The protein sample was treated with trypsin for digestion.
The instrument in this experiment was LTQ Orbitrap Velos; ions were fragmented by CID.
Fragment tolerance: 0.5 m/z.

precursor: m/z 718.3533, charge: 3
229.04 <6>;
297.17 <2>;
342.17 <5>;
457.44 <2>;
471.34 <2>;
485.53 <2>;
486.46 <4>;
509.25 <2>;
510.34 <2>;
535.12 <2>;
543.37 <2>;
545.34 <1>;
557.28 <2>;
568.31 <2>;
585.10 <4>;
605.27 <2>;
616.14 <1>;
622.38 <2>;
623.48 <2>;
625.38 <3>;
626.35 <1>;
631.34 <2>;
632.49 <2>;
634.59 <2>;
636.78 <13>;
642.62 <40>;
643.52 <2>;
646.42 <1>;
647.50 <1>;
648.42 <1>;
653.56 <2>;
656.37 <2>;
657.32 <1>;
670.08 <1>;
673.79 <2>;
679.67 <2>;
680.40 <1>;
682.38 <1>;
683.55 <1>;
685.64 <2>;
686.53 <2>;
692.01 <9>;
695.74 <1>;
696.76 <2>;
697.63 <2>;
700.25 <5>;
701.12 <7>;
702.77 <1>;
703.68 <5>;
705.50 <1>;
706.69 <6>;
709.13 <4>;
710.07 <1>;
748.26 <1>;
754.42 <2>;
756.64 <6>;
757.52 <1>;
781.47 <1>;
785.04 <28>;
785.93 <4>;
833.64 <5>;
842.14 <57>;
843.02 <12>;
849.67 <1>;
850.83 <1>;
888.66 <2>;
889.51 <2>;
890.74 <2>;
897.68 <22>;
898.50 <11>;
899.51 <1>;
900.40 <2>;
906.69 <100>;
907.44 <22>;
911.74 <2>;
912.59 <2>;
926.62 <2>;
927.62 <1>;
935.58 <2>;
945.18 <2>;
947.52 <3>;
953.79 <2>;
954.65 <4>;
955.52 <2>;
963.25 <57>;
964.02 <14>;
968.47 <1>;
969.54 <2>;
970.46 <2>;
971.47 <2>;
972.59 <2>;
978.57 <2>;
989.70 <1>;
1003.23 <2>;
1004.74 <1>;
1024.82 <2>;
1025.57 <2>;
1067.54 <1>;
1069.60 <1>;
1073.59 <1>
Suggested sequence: DLIENGEDVVVADNLSTGHR [very high]
Molecular formula: C89H145N27O35
Cleavages seen: 7 of 19
Stretches of unproven order: D1-L2, D8-V11, A12-R20
Interpreted peaks:
229.04 b2
342.17 b3
636.78 y18-NH3+++ or y18-H2O+++
642.62 y18+++
692.01 y13++
756.64 y14++
785.04 y15++
842.14 y16++
897.68 y17-H2O++ or y17-NH3++
906.69 y17++
963.25 y18++
970.46 y9